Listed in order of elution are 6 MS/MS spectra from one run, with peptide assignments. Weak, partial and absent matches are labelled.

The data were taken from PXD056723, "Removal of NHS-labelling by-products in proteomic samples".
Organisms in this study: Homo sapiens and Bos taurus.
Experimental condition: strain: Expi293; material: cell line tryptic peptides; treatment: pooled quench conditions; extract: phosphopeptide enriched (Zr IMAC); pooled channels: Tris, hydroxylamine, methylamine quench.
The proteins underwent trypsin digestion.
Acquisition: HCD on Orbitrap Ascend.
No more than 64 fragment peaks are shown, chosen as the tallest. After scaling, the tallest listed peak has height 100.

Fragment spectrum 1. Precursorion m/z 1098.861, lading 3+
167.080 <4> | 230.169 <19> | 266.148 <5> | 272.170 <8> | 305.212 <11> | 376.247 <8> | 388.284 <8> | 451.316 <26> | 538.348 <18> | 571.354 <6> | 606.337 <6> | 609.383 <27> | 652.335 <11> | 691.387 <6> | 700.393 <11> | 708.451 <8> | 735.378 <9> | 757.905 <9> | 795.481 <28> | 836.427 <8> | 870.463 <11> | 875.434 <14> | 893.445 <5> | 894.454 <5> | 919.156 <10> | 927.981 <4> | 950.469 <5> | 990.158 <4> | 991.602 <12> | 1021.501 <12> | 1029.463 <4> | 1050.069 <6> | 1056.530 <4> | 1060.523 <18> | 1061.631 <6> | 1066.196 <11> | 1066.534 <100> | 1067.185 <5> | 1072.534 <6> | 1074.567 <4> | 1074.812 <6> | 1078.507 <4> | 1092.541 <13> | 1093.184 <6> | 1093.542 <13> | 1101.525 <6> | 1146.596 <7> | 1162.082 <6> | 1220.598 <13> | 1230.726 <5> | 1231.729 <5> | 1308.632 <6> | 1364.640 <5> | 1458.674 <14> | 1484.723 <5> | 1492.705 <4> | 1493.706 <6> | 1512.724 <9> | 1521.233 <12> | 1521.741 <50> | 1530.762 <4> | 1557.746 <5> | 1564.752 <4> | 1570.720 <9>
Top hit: [+304.2071]-ATEETGQAQSGQANC[+57.0215]QGLS[+79.9663]PVSVASK[+304.2071] with an M+1 precursor [strong, 90%] or [+304.2071]-ATEETGQAQSGQAN[+0.9840]C[+57.0215]QGLS[+79.9663]PVSVASK[+304.2071] [very weak, 5%]
Intensity explained: 38%; Bonds covered: 16 of 25
Peak annotations for the leading candidate:
167.080 <4> (unknown) | 230.169 <19> (unknown) | 266.148 <5> (unknown) | 272.170 <8> (unknown) | 305.212 <11> (whole tag) | 376.247 <8> (b1) | 388.284 <8> (unknown) | 451.316 <26> (y1) | 538.348 <18> (y2) | 571.354 <6> (unknown) | 606.337 <6> (b3) | 609.383 <27> (y3) | 652.335 <11> (unknown) | 691.387 <6> (unknown) | 700.393 <11> (unknown) | 708.451 <8> (y4) | 735.378 <9> (b4) | 757.905 <9> (unknown) | 795.481 <28> (y5) | 836.427 <8> (b5) | 870.463 <11> (unknown) | 875.434 <14> (b6-H2O) | 893.445 <5> (b6) | 894.454 <5> (b6+i) | 919.156 <10> (unknown) | 927.981 <4> (unknown) | 950.469 <5> (unknown) | 990.158 <4> (unknown) | 991.602 <12> (y7) | 1021.501 <12> (b7) | 1029.463 <4> (unknown) | 1050.069 <6> (unknown) | 1056.530 <4> (unknown) | 1060.523 <18> (unknown) | 1061.631 <6> (unknown) | 1066.196 <11> (unknown) | 1066.534 <100> (unknown) | 1067.185 <5> (unknown) | 1072.534 <6> (unknown) | 1074.567 <4> (unknown) | 1074.812 <6> (unknown) | 1078.507 <4> (unknown) | 1092.541 <13> (b8) | 1093.184 <6> (unknown) | 1093.542 <13> (b8+i) | 1101.525 <6> (y18(2+)) | 1146.596 <7> (unknown) | 1162.082 <6> (unknown) | 1220.598 <13> (b9) | 1230.726 <5> (y10-H3PO4) | 1231.729 <5> (y10-H3PO4+i) | 1308.632 <6> (unknown) | 1364.640 <5> (b11) | 1458.674 <14> (unknown) | 1484.723 <5> (unknown) | 1492.705 <4> (b12) | 1493.706 <6> (b12+i) | 1512.724 <9> (unknown) | 1521.233 <12> (unknown) | 1521.741 <50> (unknown) | 1530.762 <4> (unknown) | 1557.746 <5> (unknown) | 1564.752 <4> (unknown) | 1570.720 <9> (unknown)

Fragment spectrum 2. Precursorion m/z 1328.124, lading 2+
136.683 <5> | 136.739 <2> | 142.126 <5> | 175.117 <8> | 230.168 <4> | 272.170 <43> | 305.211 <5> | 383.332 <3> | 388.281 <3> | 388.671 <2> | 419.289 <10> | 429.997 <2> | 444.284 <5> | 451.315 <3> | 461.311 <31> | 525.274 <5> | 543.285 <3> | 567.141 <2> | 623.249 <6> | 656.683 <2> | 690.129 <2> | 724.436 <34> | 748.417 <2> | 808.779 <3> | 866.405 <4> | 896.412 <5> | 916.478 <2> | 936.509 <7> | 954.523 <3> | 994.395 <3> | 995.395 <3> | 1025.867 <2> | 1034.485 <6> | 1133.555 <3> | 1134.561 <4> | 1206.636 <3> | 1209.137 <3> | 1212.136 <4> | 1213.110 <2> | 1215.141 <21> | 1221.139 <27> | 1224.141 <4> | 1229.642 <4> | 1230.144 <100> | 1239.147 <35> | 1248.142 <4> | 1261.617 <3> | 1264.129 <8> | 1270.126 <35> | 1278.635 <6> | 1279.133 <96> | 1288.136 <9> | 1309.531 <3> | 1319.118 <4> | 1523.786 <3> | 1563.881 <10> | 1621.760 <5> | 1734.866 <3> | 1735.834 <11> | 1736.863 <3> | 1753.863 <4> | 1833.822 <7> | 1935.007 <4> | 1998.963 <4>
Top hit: [+304.2071]-RPPS[+79.9663]PDVIVLSDNEQPSS[+79.9663]PR with an M+1 precursor [strong, 85%]
Intensity explained: 42%; Bonds covered: 8 of 19
Peak annotations:
136.683 <5> (unknown) | 136.739 <2> (unknown) | 142.126 <5> (unknown) | 175.117 <8> (y1) | 230.168 <4> (unknown) | 272.170 <43> (y2) | 305.211 <5> (whole tag) | 383.332 <3> (unknown) | 388.281 <3> (unknown) | 388.671 <2> (unknown) | 419.289 <10> (unknown) | 429.997 <2> (unknown) | 444.284 <5> (unknown) | 451.315 <3> (unknown) | 461.311 <31> (b1) | 525.274 <5> (y5-H3PO4) | 543.285 <3> (unknown) | 567.141 <2> (unknown) | 623.249 <6> (y5) | 656.683 <2> (unknown) | 690.129 <2> (unknown) | 724.436 <34> (b4-H3PO4) | 748.417 <2> (unknown) | 808.779 <3> (unknown) | 866.405 <4> (unknown) | 896.412 <5> (y8-H3PO4) | 916.478 <2> (unknown) | 936.509 <7> (b6-H3PO4) | 954.523 <3> (unknown) | 994.395 <3> (y8) | 995.395 <3> (y8+i) | 1025.867 <2> (unknown) | 1034.485 <6> (b6) | 1133.555 <3> (b7) | 1134.561 <4> (b7+i) | 1206.636 <3> (unknown) | 1209.137 <3> (unknown) | 1212.136 <4> (unknown) | 1213.110 <2> (unknown) | 1215.141 <21> (unknown) | 1221.139 <27> (unknown) | 1224.141 <4> (unknown) | 1229.642 <4> (unknown) | 1230.144 <100> (unknown) | 1239.147 <35> (unknown) | 1248.142 <4> (unknown) | 1261.617 <3> (unknown) | 1264.129 <8> (unknown) | 1270.126 <35> (unknown) | 1278.635 <6> (prec-H3PO4(2+)) | 1279.133 <96> (prec-H3PO4(2+)+i) | 1288.136 <9> (unknown) | 1309.531 <3> (y11) | 1319.118 <4> (prec-NH3(2+)) | 1523.786 <3> (unknown) | 1563.881 <10> (unknown) | 1621.760 <5> (unknown) | 1734.866 <3> (y16-H3PO4) | 1735.834 <11> (unknown) | 1736.863 <3> (unknown) | 1753.863 <4> (unknown) | 1833.822 <7> (unknown) | 1935.007 <4> (unknown) | 1998.963 <4> (unknown)

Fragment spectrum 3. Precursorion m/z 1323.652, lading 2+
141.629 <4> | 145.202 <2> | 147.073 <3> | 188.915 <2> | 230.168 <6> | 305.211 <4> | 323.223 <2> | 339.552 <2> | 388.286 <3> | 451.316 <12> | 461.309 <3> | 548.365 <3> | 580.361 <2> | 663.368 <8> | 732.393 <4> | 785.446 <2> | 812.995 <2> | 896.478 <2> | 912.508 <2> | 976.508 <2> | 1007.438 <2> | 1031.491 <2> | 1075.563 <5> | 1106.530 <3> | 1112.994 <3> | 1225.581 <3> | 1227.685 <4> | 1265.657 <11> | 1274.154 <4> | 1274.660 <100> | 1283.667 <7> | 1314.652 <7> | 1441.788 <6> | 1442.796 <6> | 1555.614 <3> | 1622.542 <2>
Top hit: [+304.2071]-RSDS[+79.9663]ASSEPVGIYQGFEK[+304.2071] with an M+1 precursor [very weak, 30%] or [+304.2071]-RSDSASS[+79.9663]EPVGIYQGFEK[+304.2071] with an M+1 precursor [very weak, 30%] or [+304.2071]-RSDSAS[+79.9663]SEPVGIYQGFEK[+304.2071] with an M+1 precursor [very weak, 25%]
Peak annotations for the leading candidate:
141.629 <4> (unknown) | 145.202 <2> (unknown) | 147.073 <3> (unknown) | 188.915 <2> (unknown) | 230.168 <6> (unknown) | 305.211 <4> (whole tag) | 323.223 <2> (unknown) | 339.552 <2> (unknown) | 388.286 <3> (unknown) | 451.316 <12> (y1) | 461.309 <3> (b1) | 548.365 <3> (unknown) | 580.361 <2> (y2) | 663.368 <8> (b3) | 732.393 <4> (b4-H3PO4) | 785.446 <2> (unknown) | 812.995 <2> (unknown) | 896.478 <2> (unknown) | 912.508 <2> (y5) | 976.508 <2> (unknown) | 1007.438 <2> (unknown) | 1031.491 <2> (unknown) | 1075.563 <5> (y6) | 1106.530 <3> (b8-H3PO4) | 1112.994 <3> (unknown) | 1225.581 <3> (unknown) | 1227.685 <4> (unknown) | 1265.657 <11> (unknown) | 1274.154 <4> (prec-H3PO4(2+)) | 1274.660 <100> (prec-H3PO4(2+)+i) | 1283.667 <7> (unknown) | 1314.652 <7> (unknown) | 1441.788 <6> (y10) | 1442.796 <6> (y10+i) | 1555.614 <3> (unknown) | 1622.542 <2> (unknown)

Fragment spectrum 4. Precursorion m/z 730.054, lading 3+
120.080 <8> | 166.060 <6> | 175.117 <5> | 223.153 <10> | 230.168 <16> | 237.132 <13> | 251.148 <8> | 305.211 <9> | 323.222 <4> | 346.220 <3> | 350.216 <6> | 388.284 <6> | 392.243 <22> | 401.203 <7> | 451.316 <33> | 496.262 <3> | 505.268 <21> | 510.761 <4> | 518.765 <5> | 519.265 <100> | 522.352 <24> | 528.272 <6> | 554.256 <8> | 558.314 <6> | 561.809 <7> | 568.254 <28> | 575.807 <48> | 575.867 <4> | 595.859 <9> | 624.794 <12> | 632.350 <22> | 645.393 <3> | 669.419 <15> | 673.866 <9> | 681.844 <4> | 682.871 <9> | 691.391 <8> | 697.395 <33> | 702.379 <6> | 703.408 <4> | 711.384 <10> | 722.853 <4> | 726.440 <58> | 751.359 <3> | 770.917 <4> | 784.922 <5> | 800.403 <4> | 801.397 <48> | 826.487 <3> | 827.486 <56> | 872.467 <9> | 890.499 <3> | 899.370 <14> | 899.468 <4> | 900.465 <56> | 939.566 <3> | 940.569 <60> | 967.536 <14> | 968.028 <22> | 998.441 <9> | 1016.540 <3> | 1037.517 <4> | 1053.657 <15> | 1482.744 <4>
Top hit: [+304.2071]-SPS[+79.9663]AGDVHILTGFAK[+304.2071] [strong, 90%] or [+304.2071]-S[+79.9663]PSAGDVHILTGFAK[+304.2071] [very weak, 5%]
Intensity explained: 78%; Bonds covered: 10 of 14
Peak annotations for the leading candidate:
120.080 <8> (imm. F) | 166.060 <6> (unknown) | 175.117 <5> (unknown) | 223.153 <10> (int HI-CO) | 230.168 <16> (unknown) | 237.132 <13> (int VH) | 251.148 <8> (int HI) | 305.211 <9> (whole tag) | 323.222 <4> (unknown) | 346.220 <3> (unknown) | 350.216 <6> (int VHI) | 388.284 <6> (unknown) | 392.243 <22> (b1) | 401.203 <7> (unknown) | 451.316 <33> (y1) | 496.262 <3> (unknown) | 505.268 <21> (unknown) | 510.761 <4> (unknown) | 518.765 <5> (unknown) | 519.265 <100> (b8-H3PO4(2+)) | 522.352 <24> (y2) | 528.272 <6> (unknown) | 554.256 <8> (unknown) | 558.314 <6> (b3-H3PO4) | 561.809 <7> (unknown) | 568.254 <28> (b8(2+)) | 575.807 <48> (b9-H3PO4(2+)) | 575.867 <4> (unknown) | 595.859 <9> (y8(2+)) | 624.794 <12> (b9(2+)) | 632.350 <22> (b10-H3PO4(2+)) | 645.393 <3> (y9(2+)) | 669.419 <15> (y3) | 673.866 <9> (unknown) | 681.844 <4> (unknown) | 682.871 <9> (b11-H3PO4(2+)) | 691.391 <8> (unknown) | 697.395 <33> (prec-H3PO4(3+)) | 702.379 <6> (unknown) | 703.408 <4> (unknown) | 711.384 <10> (b12-H3PO4(2+)) | 722.853 <4> (b11-H2O(2+)) | 726.440 <58> (y4) | 751.359 <3> (b12-H2O(2+)) | 770.917 <4> (unknown) | 784.922 <5> (b13-H3PO4(2+)) | 800.403 <4> (unknown) | 801.397 <48> (b6-H3PO4) | 826.487 <3> (unknown) | 827.486 <56> (y5) | 872.467 <9> (unknown) | 890.499 <3> (unknown) | 899.370 <14> (b6) | 899.468 <4> (unknown) | 900.465 <56> (b7-H3PO4) | 939.566 <3> (unknown) | 940.569 <60> (y6) | 967.536 <14> (unknown) | 968.028 <22> (unknown) | 998.441 <9> (b7) | 1016.540 <3> (unknown) | 1037.517 <4> (b8-H3PO4) | 1053.657 <15> (y7) | 1482.744 <4> (unknown)

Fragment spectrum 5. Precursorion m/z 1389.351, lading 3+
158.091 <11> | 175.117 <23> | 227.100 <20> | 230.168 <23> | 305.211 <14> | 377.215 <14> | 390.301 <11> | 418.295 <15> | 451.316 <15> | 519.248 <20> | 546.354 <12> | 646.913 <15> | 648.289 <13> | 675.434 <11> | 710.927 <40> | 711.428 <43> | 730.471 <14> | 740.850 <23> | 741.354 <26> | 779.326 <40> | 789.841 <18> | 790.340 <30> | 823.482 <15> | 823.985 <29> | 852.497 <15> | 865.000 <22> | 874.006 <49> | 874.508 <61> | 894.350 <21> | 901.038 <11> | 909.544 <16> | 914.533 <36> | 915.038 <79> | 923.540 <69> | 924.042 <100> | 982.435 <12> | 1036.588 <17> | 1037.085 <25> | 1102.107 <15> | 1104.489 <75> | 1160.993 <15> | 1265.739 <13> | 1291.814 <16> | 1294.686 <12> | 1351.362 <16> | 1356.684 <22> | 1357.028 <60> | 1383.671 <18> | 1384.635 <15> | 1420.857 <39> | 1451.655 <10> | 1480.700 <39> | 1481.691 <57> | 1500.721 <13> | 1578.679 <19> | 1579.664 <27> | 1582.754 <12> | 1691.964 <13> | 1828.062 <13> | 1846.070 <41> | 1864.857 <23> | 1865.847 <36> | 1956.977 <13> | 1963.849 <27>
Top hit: [+304.2071]-LQALK[+304.2071]EEPQTVPEMPGETPPLS[+79.9663]PIDMESQER with an M+1 precursor [very strong, 99%]
Intensity explained: 76%; Bonds covered: 17 of 30
Peak annotations:
158.091 <11> (y1-NH3) | 175.117 <23> (y1) | 227.100 <20> (int EP) | 230.168 <23> (unknown) | 305.211 <14> (whole tag) | 377.215 <14> (unknown) | 390.301 <11> (a1) | 418.295 <15> (b1) | 451.316 <15> (unknown) | 519.248 <20> (y4) | 546.354 <12> (b2) | 646.913 <15> (unknown) | 648.289 <13> (y5) | 675.434 <11> (int LK[+304.2071]E) | 710.927 <40> (b7(2+)) | 711.428 <43> (b7(2+)+i) | 730.471 <14> (b4) | 740.850 <23> (y13-H3PO4(2+)) | 741.354 <26> (y13-H3PO4(2+)+i) | 779.326 <40> (y6) | 789.841 <18> (y13(2+)) | 790.340 <30> (y13(2+)+i) | 823.482 <15> (b9(2+)) | 823.985 <29> (b9(2+)+i) | 852.497 <15> (unknown) | 865.000 <22> (b10-H2O(2+)) | 874.006 <49> (b10(2+)) | 874.508 <61> (b10(2+)+i) | 894.350 <21> (y7) | 901.038 <11> (unknown) | 909.544 <16> (unknown) | 914.533 <36> (b11-H2O(2+)) | 915.038 <79> (b11-NH3(2+)) | 923.540 <69> (b11(2+)) | 924.042 <100> (b11(2+)+i) | 982.435 <12> (unknown) | 1036.588 <17> (b13(2+)) | 1037.085 <25> (b13(2+)+i) | 1102.107 <15> (b14(2+)) | 1104.489 <75> (y9) | 1160.993 <15> (unknown) | 1265.739 <13> (unknown) | 1291.814 <16> (b6) | 1294.686 <12> (unknown) | 1351.362 <16> (unknown) | 1356.684 <22> (unknown) | 1357.028 <60> (unknown) | 1383.671 <18> (unknown) | 1384.635 <15> (unknown) | 1420.857 <39> (b7) | 1451.655 <10> (unknown) | 1480.700 <39> (y13-H3PO4) | 1481.691 <57> (y13-H3PO4+i) | 1500.721 <13> (unknown) | 1578.679 <19> (y13) | 1579.664 <27> (unknown) | 1582.754 <12> (unknown) | 1691.964 <13> (unknown) | 1828.062 <13> (b11-H2O) | 1846.070 <41> (b11) | 1864.857 <23> (y17-H3PO4) | 1865.847 <36> (y30-NH3(2+)) | 1956.977 <13> (unknown) | 1963.849 <27> (unknown)

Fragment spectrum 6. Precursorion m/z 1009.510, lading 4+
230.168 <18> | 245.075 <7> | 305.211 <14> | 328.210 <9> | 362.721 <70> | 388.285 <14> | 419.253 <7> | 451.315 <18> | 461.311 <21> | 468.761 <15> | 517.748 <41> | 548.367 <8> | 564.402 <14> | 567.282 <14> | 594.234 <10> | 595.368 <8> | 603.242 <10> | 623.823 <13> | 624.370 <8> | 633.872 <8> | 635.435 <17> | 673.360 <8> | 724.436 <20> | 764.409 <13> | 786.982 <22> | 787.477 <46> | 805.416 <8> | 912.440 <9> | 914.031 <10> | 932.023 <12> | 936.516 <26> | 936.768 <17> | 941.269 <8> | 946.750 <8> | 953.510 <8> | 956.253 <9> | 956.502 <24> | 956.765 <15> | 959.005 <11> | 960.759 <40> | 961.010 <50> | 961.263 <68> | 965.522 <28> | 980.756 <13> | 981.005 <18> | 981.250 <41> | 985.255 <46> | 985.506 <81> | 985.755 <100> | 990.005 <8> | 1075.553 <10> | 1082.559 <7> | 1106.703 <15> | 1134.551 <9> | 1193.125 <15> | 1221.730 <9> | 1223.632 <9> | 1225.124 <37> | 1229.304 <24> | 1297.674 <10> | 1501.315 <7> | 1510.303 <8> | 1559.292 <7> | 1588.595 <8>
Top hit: [+304.2071]-RPPS[+79.9663]PDVIVLS[+79.9663]DNEQPSS[+79.9663]PRVNGLTTVALK[+304.2071] [moderate, 75%] or [+304.2071]-RPPS[+79.9663]PDVIVLSDNEQPS[+79.9663]S[+79.9663]PRVNGLTTVALK[+304.2071] [very weak, 5%] or [+304.2071]-RPPS[+79.9663]PDVIVLS[+79.9663]DNEQPS[+79.9663]SPRVNGLTTVALK[+304.2071] [very weak, 5%]
Peak annotations for the leading candidate:
230.168 <18> (unknown) | 245.075 <7> (unknown) | 305.211 <14> (whole tag) | 328.210 <9> (b3(2+)) | 362.721 <70> (b4-H3PO4(2+)) | 388.285 <14> (unknown) | 419.253 <7> (unknown) | 451.315 <18> (y1) | 461.311 <21> (b1) | 468.761 <15> (b6-H3PO4(2+)) | 517.748 <41> (b6(2+)) | 548.367 <8> (unknown) | 564.402 <14> (y2) | 567.282 <14> (b7(2+)) | 594.234 <10> (unknown) | 595.368 <8> (unknown) | 603.242 <10> (unknown) | 623.823 <13> (b8(2+)) | 624.370 <8> (b9-H3PO4(2+)) | 633.872 <8> (unknown) | 635.435 <17> (y3) | 673.360 <8> (b9(2+)) | 724.436 <20> (b4-H3PO4) | 764.409 <13> (b11-H3PO4(2+)) | 786.982 <22> (y12(2+)) | 787.477 <46> (unknown) | 805.416 <8> (unknown) | 912.440 <9> (unknown) | 914.031 <10> (unknown) | 932.023 <12> (unknown) | 936.516 <26> (b6-H3PO4) | 936.768 <17> (unknown) | 941.269 <8> (unknown) | 946.750 <8> (unknown) | 953.510 <8> (y15-H2O(2+)) | 956.253 <9> (unknown) | 956.502 <24> (unknown) | 956.765 <15> (unknown) | 959.005 <11> (unknown) | 960.759 <40> (unknown) | 961.010 <50> (unknown) | 961.263 <68> (unknown) | 965.522 <28> (unknown) | 980.756 <13> (unknown) | 981.005 <18> (unknown) | 981.250 <41> (unknown) | 985.255 <46> (unknown) | 985.506 <81> (unknown) | 985.755 <100> (unknown) | 990.005 <8> (unknown) | 1075.553 <10> (unknown) | 1082.559 <7> (y17-NH3(2+)) | 1106.703 <15> (y8) | 1134.551 <9> (unknown) | 1193.125 <15> (unknown) | 1221.730 <9> (unknown) | 1223.632 <9> (unknown) | 1225.124 <37> (unknown) | 1229.304 <24> (unknown) | 1297.674 <10> (unknown) | 1501.315 <7> (unknown) | 1510.303 <8> (unknown) | 1559.292 <7> (unknown) | 1588.595 <8> (unknown)